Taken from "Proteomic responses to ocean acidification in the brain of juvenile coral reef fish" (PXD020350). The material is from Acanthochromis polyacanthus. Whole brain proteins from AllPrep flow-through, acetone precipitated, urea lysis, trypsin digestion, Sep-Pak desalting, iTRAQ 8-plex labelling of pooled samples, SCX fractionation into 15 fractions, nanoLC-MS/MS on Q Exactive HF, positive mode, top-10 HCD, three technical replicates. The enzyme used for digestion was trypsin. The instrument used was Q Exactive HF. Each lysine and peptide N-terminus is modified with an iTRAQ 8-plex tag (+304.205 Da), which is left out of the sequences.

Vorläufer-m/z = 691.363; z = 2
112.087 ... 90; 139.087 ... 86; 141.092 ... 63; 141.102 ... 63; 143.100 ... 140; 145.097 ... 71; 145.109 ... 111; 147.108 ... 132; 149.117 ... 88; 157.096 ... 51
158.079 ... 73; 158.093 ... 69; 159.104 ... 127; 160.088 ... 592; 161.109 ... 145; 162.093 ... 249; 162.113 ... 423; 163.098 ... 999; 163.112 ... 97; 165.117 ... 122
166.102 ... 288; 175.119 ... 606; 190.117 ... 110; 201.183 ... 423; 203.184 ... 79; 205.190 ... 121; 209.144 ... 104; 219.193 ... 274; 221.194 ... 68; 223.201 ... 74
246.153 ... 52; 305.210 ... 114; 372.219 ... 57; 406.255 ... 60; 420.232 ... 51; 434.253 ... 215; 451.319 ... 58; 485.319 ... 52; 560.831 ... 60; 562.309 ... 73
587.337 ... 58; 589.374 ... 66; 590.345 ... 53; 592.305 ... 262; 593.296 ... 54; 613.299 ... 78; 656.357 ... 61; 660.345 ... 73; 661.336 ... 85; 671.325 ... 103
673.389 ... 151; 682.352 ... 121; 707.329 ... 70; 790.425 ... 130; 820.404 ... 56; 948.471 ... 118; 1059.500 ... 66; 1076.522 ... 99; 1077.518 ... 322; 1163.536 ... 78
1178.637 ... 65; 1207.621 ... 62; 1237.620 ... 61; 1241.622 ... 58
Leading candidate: EQLDVSSGSR (99%)
Modifications: only the fixed ones
Bonds covered: 5 of 9
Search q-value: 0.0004
Source protein: Sarcolemma associated protein b (A0A3Q1EWA1)
Location: 100-109
Species: Acanthochromis polyacanthus
Residues whose order the peaks leave open: V5-S9
Interpreted peaks:
m/z 175.119: y1
m/z 592.305: y6
m/z 707.329: y7
m/z 820.404: y8
m/z 948.471: y9
m/z 434.253: b1
m/z 562.309: b2
m/z 790.425: b4
m/z 1207.621: b9
m/z 158.093: y1-NH3
m/z 406.255: a1
m/z 682.352: prec-H2O++
m/z 112.087: imm R-NH3
m/z 305.210: tag ion